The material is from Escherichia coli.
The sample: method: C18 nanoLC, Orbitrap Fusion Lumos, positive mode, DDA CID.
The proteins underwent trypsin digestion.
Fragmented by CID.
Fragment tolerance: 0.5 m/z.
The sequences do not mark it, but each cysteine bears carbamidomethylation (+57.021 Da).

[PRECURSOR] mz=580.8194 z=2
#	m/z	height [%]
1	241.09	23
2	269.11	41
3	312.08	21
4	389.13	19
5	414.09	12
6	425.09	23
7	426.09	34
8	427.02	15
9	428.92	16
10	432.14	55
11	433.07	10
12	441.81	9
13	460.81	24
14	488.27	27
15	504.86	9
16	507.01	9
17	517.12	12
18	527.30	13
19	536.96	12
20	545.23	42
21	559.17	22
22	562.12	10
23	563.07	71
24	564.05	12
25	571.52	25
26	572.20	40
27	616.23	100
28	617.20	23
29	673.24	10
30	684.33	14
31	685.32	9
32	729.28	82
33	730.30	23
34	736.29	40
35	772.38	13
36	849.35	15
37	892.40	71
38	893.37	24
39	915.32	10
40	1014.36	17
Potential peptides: {"(+26)-ELYLGAVVDR": "75%"}
Measured neutral mass: 1159.624 Da
Matched peaks:
y3 389.13
y4 488.27
y5 559.17
y6 616.23
y7 729.28
y8 892.40
b2 269.11
b3 432.14
b4 545.23
b6 673.24
b7 772.38
b3-H2O 414.09
b4-H2O 527.30
a2 241.09
p-H2O++ 572.20
b3 M+1 433.07
y6 M+1 617.20
y7 M+1 730.30
y8 M+1 893.37